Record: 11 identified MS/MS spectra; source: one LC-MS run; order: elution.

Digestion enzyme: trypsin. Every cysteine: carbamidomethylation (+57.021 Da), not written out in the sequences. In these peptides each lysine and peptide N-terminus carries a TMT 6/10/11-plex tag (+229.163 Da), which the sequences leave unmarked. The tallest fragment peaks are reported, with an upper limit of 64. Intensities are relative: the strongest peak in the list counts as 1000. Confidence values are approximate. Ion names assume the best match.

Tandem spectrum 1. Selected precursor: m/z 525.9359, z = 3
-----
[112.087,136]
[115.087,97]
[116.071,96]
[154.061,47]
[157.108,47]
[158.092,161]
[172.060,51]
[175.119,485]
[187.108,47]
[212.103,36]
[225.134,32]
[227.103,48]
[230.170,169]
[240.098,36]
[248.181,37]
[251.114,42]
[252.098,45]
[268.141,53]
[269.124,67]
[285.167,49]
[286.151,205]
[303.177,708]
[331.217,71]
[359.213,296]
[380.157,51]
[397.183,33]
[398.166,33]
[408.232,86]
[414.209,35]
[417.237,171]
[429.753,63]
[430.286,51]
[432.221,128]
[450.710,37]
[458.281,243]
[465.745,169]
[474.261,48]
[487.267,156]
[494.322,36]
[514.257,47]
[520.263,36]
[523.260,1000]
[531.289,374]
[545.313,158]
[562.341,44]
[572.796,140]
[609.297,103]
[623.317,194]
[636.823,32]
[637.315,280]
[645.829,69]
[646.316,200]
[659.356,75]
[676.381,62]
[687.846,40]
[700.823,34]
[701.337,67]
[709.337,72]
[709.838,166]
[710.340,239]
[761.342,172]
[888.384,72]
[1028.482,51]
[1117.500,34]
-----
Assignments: [(112.087, "immonium R-NH3"), (157.108, "y_1-H2O"), (158.092, "y_1-NH3"), (175.119, "y_1"), (187.108, "int(VS)"), (230.170, "intact tag"), (285.167, "y_2-H2O"), (286.151, "y_2-NH3"), (303.177, "y_2"), (331.217, "a_1"), (359.213, "b_1"), (408.232, "b_5++"), (414.209, "y_3-H2O"), (430.286, "a_2"), (432.221, "y_3"), (450.710, "y_7-NH3++"), (458.281, "b_2"), (465.745, "b_6++"), (514.257, "y_4-NH3"), (520.263, "precursor-NH3+++"), (523.260, "b_7++"), (531.289, "y_4"), (545.313, "b_3"), (572.796, "b_8++"), (609.297, "y_10++"), (637.315, "b_9++"), (646.316, "y_5"), (659.356, "b_4"), (761.342, "y_6"), (1028.482, "b_7-NH3")]
Best hit: EVSNRDDVEQR (99%)
Molecular formula: C60[13C]4H107N20[15N]O25 | Monoisotopic mass: 1574.7852 Da | Share of listed intensity explained: 71%

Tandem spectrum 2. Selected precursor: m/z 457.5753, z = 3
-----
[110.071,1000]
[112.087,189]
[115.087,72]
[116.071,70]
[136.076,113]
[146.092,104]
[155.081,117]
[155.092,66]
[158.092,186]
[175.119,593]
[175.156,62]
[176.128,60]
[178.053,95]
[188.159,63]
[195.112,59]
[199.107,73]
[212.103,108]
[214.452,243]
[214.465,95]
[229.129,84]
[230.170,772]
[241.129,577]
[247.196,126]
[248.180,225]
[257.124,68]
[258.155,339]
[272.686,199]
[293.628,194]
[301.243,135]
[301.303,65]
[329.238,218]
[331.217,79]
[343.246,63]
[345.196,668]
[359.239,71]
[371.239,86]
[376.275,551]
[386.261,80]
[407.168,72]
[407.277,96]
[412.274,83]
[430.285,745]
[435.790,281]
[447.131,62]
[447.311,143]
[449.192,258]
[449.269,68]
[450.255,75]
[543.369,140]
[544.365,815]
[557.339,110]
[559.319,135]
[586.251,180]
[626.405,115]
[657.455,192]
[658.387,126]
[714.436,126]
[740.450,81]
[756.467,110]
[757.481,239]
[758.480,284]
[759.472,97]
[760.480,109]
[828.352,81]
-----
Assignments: [(110.071, "immonium H"), (112.087, "immonium R-NH3"), (158.092, "y_1-NH3"), (175.119, "y_1"), (230.170, "intact tag"), (293.628, "y_4++"), (301.243, "a_1"), (329.238, "b_1"), (412.274, "b_2-H2O"), (430.285, "b_2"), (449.192, "y_3"), (543.369, "b_3"), (586.251, "y_4"), (714.436, "b_5"), (828.352, "y_7")]
Best hit: VTINGAHNCR (99%)
Molecular formula: C53[13C]4H96N19[15N]O17S | Monoisotopic mass: 1369.7088 Da | Share of listed intensity explained: 38%

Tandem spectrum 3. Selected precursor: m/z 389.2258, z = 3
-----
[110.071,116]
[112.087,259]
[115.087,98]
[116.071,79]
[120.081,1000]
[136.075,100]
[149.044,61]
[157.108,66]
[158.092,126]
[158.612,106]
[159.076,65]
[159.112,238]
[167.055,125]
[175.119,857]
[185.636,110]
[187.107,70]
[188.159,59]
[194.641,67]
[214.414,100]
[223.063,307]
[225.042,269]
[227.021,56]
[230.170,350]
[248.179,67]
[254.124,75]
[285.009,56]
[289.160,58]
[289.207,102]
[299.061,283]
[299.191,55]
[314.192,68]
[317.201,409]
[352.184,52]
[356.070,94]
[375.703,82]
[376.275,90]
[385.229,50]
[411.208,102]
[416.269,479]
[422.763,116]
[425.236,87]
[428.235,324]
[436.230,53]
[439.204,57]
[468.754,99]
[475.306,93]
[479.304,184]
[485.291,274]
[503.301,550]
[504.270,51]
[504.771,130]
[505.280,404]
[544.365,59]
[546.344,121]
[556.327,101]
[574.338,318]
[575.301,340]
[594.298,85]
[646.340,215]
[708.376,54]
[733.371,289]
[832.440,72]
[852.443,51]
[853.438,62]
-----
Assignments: [(112.087, "immonium R-NH3"), (120.081, "immonium F"), (157.108, "y_1-H2O"), (158.092, "y_1-NH3"), (159.076, "int(SA)"), (159.112, "int(VS-CO)"), (175.119, "y_1"), (187.107, "int(VS)"), (230.170, "intact tag"), (289.207, "a_1"), (314.192, "y_2-NH3"), (317.201, "b_1"), (375.703, "y_6++"), (416.269, "b_2"), (425.236, "y_7++"), (428.235, "y_3-NH3"), (475.306, "a_3"), (485.291, "b_3-H2O"), (503.301, "b_3"), (546.344, "a_4"), (556.327, "b_4-H2O"), (574.338, "b_4"), (575.301, "y_4-NH3"), (646.340, "y_5-NH3"), (733.371, "y_6-NH3"), (832.440, "y_7-NH3")]
Best hit: SVSAFNRR (99%)
Molecular formula: C47[13C]4H85N16[15N]O14 | Monoisotopic mass: 1164.6566 Da | Share of listed intensity explained: 63%

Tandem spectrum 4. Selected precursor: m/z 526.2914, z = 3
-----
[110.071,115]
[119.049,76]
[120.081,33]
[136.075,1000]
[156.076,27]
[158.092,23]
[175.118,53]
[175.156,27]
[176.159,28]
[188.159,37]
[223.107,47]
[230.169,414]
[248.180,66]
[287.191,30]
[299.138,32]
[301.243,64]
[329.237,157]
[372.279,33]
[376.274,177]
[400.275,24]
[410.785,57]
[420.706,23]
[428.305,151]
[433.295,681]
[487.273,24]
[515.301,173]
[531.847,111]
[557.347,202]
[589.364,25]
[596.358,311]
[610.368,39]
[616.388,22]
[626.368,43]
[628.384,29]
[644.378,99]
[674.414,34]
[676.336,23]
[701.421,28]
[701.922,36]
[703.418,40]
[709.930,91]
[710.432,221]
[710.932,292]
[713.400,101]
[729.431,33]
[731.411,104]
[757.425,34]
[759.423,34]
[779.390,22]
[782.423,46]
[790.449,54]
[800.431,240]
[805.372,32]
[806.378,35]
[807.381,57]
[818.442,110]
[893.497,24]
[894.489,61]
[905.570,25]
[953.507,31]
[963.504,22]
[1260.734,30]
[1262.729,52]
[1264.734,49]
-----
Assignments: [(136.075, "immonium Y"), (230.169, "intact tag"), (301.243, "a_1"), (329.237, "b_1"), (376.274, "y_1"), (428.305, "b_2"), (433.295, "y_2"), (557.347, "b_3"), (596.358, "y_3"), (616.388, "a_4"), (626.368, "b_4-H2O"), (644.378, "b_4"), (703.418, "a_5"), (713.400, "b_5-H2O"), (731.411, "b_5"), (759.423, "y_4"), (790.449, "a_6"), (800.431, "b_6-H2O"), (818.442, "b_6")]
Best hit: VVESSSYYGK (99%)
Molecular formula: C66[13C]8H115N13[15N]2O22 | Monoisotopic mass: 1575.8550 Da | Share of listed intensity explained: 62%

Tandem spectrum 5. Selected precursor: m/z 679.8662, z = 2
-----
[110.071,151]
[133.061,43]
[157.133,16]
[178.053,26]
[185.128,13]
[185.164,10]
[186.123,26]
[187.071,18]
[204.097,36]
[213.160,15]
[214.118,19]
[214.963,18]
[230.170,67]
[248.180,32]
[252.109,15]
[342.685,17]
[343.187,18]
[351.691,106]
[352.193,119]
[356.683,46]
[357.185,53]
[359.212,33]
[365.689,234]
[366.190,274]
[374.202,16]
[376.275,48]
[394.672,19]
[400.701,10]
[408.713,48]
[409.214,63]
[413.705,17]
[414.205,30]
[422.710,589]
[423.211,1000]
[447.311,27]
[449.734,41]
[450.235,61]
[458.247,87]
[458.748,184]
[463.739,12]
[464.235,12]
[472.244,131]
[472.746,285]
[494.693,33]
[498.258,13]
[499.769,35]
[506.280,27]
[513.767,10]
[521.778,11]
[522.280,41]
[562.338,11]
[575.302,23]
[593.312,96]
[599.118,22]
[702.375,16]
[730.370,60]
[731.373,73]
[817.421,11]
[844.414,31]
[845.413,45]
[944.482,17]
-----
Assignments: [(110.071, "immonium H"), (133.061, "y_1"), (187.071, "y_2-NH3"), (204.097, "y_2"), (230.170, "intact tag"), (359.212, "b_1"), (413.705, "b_5-H2O++"), (422.710, "b_5++"), (472.244, "b_6++"), (506.280, "b_2"), (521.778, "b_7++"), (575.302, "b_3-H2O"), (593.312, "b_3"), (702.375, "a_4"), (730.370, "b_4"), (844.414, "b_5")]
Best hit: EFSHNVVLAN (99%)
Molecular formula: C58[13C]4H96N15[15N]O18 | Monoisotopic mass: 1357.7193 Da | Share of listed intensity explained: 29%

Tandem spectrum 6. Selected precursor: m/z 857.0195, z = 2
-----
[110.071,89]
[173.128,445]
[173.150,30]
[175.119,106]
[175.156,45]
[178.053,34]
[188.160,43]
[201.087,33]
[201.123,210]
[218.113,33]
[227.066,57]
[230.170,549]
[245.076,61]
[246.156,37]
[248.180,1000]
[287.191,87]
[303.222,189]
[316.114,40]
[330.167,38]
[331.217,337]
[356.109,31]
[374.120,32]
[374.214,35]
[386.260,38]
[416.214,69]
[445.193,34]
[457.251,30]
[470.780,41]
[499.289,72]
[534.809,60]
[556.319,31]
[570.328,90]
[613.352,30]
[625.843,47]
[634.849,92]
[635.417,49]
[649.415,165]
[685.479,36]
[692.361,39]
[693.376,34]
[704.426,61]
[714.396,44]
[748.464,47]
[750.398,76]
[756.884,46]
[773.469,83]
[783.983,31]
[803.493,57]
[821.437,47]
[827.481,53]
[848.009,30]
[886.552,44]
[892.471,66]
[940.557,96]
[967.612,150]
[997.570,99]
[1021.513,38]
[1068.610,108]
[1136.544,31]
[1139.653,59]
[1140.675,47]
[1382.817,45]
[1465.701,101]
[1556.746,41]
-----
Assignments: [(201.087, "y_2-NH3"), (218.113, "y_2"), (230.170, "intact tag"), (303.222, "a_1"), (331.217, "b_1"), (416.214, "y_4"), (613.352, "b_4"), (649.415, "b_8++"), (685.479, "int(TLLK)"), (714.396, "b_5"), (748.464, "b_10++"), (773.469, "y_5"), (783.983, "b_11++"), (827.481, "b_6"), (848.009, "precursor-H2O++"), (886.552, "y_6"), (940.557, "b_7"), (1382.817, "y_11")]
Best hit: TPGQTLLKPTAQ (99%)
Molecular formula: C71[13C]8H135N17[15N]2O22 | Monoisotopic mass: 1712.0238 Da | Share of listed intensity explained: 32%

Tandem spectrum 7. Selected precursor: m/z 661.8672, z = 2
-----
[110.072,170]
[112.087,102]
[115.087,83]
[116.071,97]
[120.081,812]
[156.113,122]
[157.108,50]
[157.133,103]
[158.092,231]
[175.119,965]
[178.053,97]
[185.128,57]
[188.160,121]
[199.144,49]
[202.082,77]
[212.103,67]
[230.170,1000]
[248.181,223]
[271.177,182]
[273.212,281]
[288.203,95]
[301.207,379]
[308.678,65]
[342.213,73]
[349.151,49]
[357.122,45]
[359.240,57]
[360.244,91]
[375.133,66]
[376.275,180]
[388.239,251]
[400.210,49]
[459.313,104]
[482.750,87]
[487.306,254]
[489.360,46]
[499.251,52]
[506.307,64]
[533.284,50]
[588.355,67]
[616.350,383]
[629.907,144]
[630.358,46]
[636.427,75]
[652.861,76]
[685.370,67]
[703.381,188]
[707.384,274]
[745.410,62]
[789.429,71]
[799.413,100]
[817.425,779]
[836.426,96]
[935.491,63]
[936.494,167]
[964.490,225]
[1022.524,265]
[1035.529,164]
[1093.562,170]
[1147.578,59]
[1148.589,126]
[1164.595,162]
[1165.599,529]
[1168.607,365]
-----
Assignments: [(112.087, "immonium R-NH3"), (120.081, "immonium F"), (157.108, "y_1-H2O"), (157.133, "int(AL-CO)"), (158.092, "y_1-NH3"), (175.119, "y_1"), (185.128, "int(AL)"), (202.082, "int(SN)"), (230.170, "intact tag"), (271.177, "y_2-NH3"), (273.212, "a_1"), (288.203, "y_2"), (301.207, "b_1"), (342.213, "y_3-NH3"), (349.151, "int(SNF)"), (359.240, "y_3"), (360.244, "a_2"), (388.239, "b_2"), (459.313, "a_3"), (487.306, "b_3"), (506.307, "y_4"), (588.355, "a_4"), (616.350, "b_4"), (652.861, "precursor-H2O++"), (685.370, "b_5-H2O"), (703.381, "b_5"), (707.384, "y_6"), (789.429, "a_6"), (799.413, "b_6-H2O"), (817.425, "b_6"), (836.426, "y_7"), (935.491, "y_8"), (936.494, "a_7"), (964.490, "b_7"), (1022.524, "y_9"), (1035.529, "b_8")]
Best hit: ASVESNFALR (99%)
Molecular formula: C55[13C]4H96N15[15N]O18 | Monoisotopic mass: 1321.7193 Da | Share of listed intensity explained: 71%

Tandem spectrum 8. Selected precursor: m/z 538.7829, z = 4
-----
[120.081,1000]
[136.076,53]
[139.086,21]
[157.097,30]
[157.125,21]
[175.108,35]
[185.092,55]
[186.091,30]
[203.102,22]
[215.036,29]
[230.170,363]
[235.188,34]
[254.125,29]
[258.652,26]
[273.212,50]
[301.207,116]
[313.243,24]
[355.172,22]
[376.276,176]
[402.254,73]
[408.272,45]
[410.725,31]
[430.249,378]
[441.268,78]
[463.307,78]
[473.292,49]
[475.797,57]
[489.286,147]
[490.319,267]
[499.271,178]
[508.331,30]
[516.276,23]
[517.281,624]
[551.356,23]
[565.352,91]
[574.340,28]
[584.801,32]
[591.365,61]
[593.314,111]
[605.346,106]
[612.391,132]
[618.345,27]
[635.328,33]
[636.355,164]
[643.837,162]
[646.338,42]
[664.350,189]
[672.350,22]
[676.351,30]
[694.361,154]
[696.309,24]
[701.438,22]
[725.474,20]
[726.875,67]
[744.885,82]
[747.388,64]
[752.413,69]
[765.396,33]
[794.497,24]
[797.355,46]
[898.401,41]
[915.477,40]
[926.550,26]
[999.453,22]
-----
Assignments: [(120.081, "immonium F"), (136.076, "immonium Y"), (175.108, "int(TT-CO)"), (185.092, "int(TT-H2O)"), (203.102, "int(TT)"), (230.170, "intact tag"), (273.212, "a_1"), (301.207, "b_1"), (376.276, "y_1"), (402.254, "a_2"), (430.249, "b_2"), (473.292, "y_2-NH3"), (489.286, "a_3"), (490.319, "y_2"), (499.271, "b_3-H2O"), (517.281, "b_3"), (584.801, "y_7-NH3++"), (593.314, "y_7++"), (605.346, "y_3"), (635.328, "y_8-NH3++"), (636.355, "a_4"), (643.837, "y_8++"), (646.338, "b_4-H2O"), (664.350, "b_4"), (694.361, "y_9++"), (744.885, "y_10++"), (747.388, "b_5-H2O"), (752.413, "y_4"), (765.396, "b_5"), (915.477, "y_5")]
Best hit: AESFTTTNRYFDNK (99%)
Molecular formula: C90[13C]8H148N22[15N]2O30 | Monoisotopic mass: 2151.1002 Da | Share of listed intensity explained: 79%

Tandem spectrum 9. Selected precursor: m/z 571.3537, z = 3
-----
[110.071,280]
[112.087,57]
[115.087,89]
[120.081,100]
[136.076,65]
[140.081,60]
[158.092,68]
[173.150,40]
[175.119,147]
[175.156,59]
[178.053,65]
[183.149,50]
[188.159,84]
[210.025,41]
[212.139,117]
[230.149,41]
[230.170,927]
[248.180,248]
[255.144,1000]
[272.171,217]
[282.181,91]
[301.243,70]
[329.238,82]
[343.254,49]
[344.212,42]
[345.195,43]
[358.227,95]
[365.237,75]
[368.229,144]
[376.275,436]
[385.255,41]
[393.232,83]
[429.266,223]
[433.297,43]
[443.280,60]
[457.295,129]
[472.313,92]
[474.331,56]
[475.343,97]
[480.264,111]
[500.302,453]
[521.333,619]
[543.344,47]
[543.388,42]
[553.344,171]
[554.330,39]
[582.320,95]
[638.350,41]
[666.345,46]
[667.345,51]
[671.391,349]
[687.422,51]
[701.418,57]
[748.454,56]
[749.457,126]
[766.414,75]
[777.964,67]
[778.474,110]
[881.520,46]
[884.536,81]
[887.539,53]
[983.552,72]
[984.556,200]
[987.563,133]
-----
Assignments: [(112.087, "immonium R-NH3"), (230.170, "intact tag"), (301.243, "a_1"), (329.238, "b_1"), (376.275, "y_1"), (443.280, "b_3"), (521.333, "y_7++"), (671.391, "b_5"), (701.418, "y_4-NH3"), (881.520, "b_7")]
Best hit: VGGIDPLIGREK (90%)
Molecular formula: C71[13C]8H136N18[15N]2O21 | Monoisotopic mass: 1711.0398 Da | Share of listed intensity explained: 30%

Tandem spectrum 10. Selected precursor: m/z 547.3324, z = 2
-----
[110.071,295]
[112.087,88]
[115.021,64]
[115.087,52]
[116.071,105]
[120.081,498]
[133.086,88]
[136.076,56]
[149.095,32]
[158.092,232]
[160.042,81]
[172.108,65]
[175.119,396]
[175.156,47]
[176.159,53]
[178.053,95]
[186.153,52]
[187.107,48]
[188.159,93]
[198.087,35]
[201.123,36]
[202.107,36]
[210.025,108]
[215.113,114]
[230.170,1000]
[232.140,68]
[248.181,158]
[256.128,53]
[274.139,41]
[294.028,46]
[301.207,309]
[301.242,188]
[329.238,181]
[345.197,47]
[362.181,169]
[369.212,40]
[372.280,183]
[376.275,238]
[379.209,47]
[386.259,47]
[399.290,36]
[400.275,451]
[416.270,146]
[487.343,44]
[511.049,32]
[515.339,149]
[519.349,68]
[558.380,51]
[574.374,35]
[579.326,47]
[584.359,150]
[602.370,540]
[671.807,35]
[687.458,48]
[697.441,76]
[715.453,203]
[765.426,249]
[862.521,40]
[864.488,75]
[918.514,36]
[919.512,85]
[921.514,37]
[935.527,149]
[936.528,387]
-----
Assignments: [(112.087, "immonium R-NH3"), (120.081, "immonium F"), (158.092, "y_1-NH3"), (175.119, "y_1"), (187.107, "int(SV)"), (201.123, "int(SI)"), (215.113, "y_2-NH3"), (230.170, "intact tag"), (232.140, "y_2"), (256.128, "int(SVS-H2O)"), (274.139, "int(SVS)"), (301.242, "a_1"), (329.238, "b_1"), (362.181, "y_3-NH3"), (379.209, "y_3"), (416.270, "b_2"), (487.343, "a_3"), (515.339, "b_3"), (574.374, "a_4"), (579.326, "y_5"), (584.359, "b_4-H2O"), (602.370, "b_4"), (687.458, "a_5"), (697.441, "b_5-H2O"), (715.453, "b_5"), (765.426, "y_7"), (862.521, "b_6")]
Best hit: VSVSIFGR (99%)
Molecular formula: C47[13C]4H85N12[15N]O13 | Monoisotopic mass: 1092.6494 Da | Share of listed intensity explained: 56%

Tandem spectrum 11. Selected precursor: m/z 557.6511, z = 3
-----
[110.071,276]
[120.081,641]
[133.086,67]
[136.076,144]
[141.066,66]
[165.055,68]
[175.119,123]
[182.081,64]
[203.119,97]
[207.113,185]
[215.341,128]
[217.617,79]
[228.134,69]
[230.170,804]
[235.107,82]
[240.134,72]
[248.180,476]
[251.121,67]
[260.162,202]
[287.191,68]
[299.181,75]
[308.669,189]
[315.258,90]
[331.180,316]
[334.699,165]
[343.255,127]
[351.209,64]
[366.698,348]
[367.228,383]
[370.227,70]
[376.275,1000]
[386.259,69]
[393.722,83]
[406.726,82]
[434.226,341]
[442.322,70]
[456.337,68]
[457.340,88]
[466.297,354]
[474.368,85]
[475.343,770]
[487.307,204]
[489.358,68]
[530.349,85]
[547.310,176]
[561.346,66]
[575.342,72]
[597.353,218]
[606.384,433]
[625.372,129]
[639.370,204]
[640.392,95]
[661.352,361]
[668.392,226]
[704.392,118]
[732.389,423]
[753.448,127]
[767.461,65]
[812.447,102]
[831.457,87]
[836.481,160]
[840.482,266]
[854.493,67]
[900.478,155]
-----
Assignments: [(120.081, "immonium F"), (230.170, "intact tag"), (287.191, "b_1"), (370.227, "b_2-CH4SO"), (376.275, "y_1"), (434.226, "b_2"), (475.343, "y_2"), (547.310, "b_3"), (597.353, "b_4-CH4SO"), (606.384, "y_3"), (661.352, "b_4"), (668.392, "b_5-CH4SO"), (704.392, "a_5"), (732.389, "b_5"), (753.448, "y_4"), (767.461, "b_6-CH4SO"), (831.457, "b_6"), (840.482, "y_5"), (854.493, "b_7-CH4SO"), (900.478, "b_7-H2O")]
Best hit: GM[+15.9949]INAVSFMVK (99%)
Molecular formula: C69[13C]8H129N15[15N]2O19S2 | Monoisotopic mass: 1669.9301 Da | Share of listed intensity explained: 51%